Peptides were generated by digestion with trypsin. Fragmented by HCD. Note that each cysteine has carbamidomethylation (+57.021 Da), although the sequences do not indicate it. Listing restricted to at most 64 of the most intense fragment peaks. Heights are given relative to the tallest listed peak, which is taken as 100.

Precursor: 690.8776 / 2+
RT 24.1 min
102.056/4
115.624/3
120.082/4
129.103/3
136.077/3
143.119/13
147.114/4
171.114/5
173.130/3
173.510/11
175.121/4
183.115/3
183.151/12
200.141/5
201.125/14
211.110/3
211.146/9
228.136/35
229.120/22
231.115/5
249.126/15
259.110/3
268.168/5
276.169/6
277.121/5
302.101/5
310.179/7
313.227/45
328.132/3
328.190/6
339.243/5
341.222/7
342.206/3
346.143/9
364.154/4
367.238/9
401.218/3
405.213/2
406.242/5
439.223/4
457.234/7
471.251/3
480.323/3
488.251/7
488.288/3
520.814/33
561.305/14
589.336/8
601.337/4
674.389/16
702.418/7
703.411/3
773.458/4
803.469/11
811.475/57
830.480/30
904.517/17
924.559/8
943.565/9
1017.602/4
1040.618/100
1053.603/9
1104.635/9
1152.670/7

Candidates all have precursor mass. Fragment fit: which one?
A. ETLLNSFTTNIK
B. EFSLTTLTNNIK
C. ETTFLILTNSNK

It is B, EFSLTTLTNNIK. Count of matched b and y ions: 1 for A, 10 for B and 1 for C.

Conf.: very high, 99%
Peaks accounted for: 904.517 (y8), 249.126 (a2), 803.469 (y7), 346.143 (b3-H2O), 1104.635 (y10), 589.336 (y5), 702.418 (y6), 277.121 (b2), 120.082 (imm(F)), 364.154 (b3), 1017.602 (y9), 147.114 (y1), 102.056 (a1), 259.110 (b2-H2O), 129.103 (y1-H2O), 488.288 (y4)